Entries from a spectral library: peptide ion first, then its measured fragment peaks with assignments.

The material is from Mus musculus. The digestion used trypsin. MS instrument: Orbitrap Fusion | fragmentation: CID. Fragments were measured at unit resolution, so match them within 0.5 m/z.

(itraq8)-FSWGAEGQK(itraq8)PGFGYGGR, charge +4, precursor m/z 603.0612
185.04(5%)
259.16(5%)
305.21(3%)
343.20(12%)
404.33(4%)
405.75(28%) y8(2+)
406.24(10%)
414.96(4%)
427.21(6%)
440.30(3%)
452.28(7%)
474.78(24%)
475.29(6%)
491.81(5%)
492.29(4%)
498.65(4%)
499.27(4%)
500.30(4%)
502.85(3%)
504.31(7%)
504.66(4%)
509.31(6%) y5
516.29(4%)
519.74(6%)
520.17(4%)
520.58(3%)
524.85(18%)
525.33(6%)
527.96(4%)
528.31(3%)
532.41(3%)
533.98(100%)
534.51(83%)
538.43(3%)
539.37(5%) b2
543.34(6%)
562.29(6%)
562.74(5%)
584.30(4%)
585.35(8%)
586.36(7%)
587.38(21%)
593.40(4%)
593.85(5%)
594.32(7%)
594.89(11%)
595.35(5%)
618.40(3%)
621.87(6%)
622.36(6%)
624.42(4%)
625.51(3%)
634.57(4%)
635.06(3%)
653.43(4%)
653.94(4%)
655.39(3%)
674.60(5%)
675.03(3%)
685.92(5%)
686.37(3%)
702.47(7%)
703.10(3%)
714.43(18%) y11(2+)
714.93(12%)
715.46(6%)
725.37(7%) b3
730.35(4%)
731.07(8%)
731.44(10%)
731.94(5%)
735.50(3%)
746.95(4%)
747.48(4%)
749.94(6%)
750.43(5%)
751.02(3%)
755.89(7%)
756.41(5%)
778.92(7%)
779.43(7%)
779.91(4%)
782.49(6%) b4
800.50(24%) b9(2+)
800.99(15%)
801.46(8%)
802.06(3%)
810.46(42%) y8
811.43(20%) y8+i
812.47(6%)
814.43(3%)
842.96(6%)
843.49(4%)
853.46(4%) b5
864.55(23%)
865.56(8%)
948.54(13%)
949.57(4%)
1048.64(30%)
1049.66(8%)
Match probability: 99%

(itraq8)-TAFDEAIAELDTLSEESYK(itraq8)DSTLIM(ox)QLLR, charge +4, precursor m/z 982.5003
416.26(12%)
526.78(12%)
529.39(20%) y4
562.33(18%)
565.26(12%)
567.22(16%)
626.82(20%)
627.34(16%)
676.47(36%) y5
677.42(12%) y5+i
683.42(17%)
782.40(23%)
782.92(28%)
789.51(46%) y6
790.58(21%) y6+i
791.47(40%)
792.08(19%)
819.60(19%)
820.13(13%)
839.01(63%)
839.47(49%)
840.01(21%)
868.60(13%)
891.51(13%) b14(2+)
892.00(12%)
892.51(11%)
901.07(12%)
901.59(13%)
902.58(33%) y7
902.95(13%)
903.59(18%)
908.62(22%)
939.37(13%)
939.67(16%)
940.50(13%)
944.52(11%)
945.12(13%)
946.42(33%)
946.91(22%)
947.45(32%)
964.39(31%)
964.78(15%)
965.37(47%)
965.77(15%)
966.30(25%)
966.80(15%)
969.43(14%)
997.27(14%)
997.79(16%)
998.23(15%)
1003.62(31%) y8
1004.12(18%)
1009.13(12%) y14(2+)
1009.66(20%)
1040.84(18%)
1041.26(43%)
1041.59(31%)
1041.95(27%)
1052.65(28%) b7
1053.66(16%) b7+i
1054.50(11%)
1056.10(11%)
1056.64(25%)
1073.64(22%) y15(2+) or y9-NH3
1074.15(23%)
1074.59(13%)
1085.12(18%)
1085.62(16%)
1108.61(10%)
1117.18(37%) y16(2+)
1117.65(45%)
1118.09(34%)
1118.64(11%)
1123.63(17%) b8
1133.70(13%)
1134.58(20%)
1174.16(14%)
1176.41(13%)
1176.93(11%)
1206.74(17%)
1208.29(10%)
1208.63(14%)
1208.95(27%)
1209.38(15%)
1209.87(11%)
1213.97(19%)
1214.31(100%)
1214.66(100%)
1215.02(83%)
1215.39(28%)
1215.75(10%)
1224.71(11%)
1237.26(14%)
1251.72(32%)
1252.20(58%)
1252.66(60%) b9
1253.12(24%)
1253.59(21%)
1281.74(19%) y19(2+)
1282.33(20%)
Match probability: 99%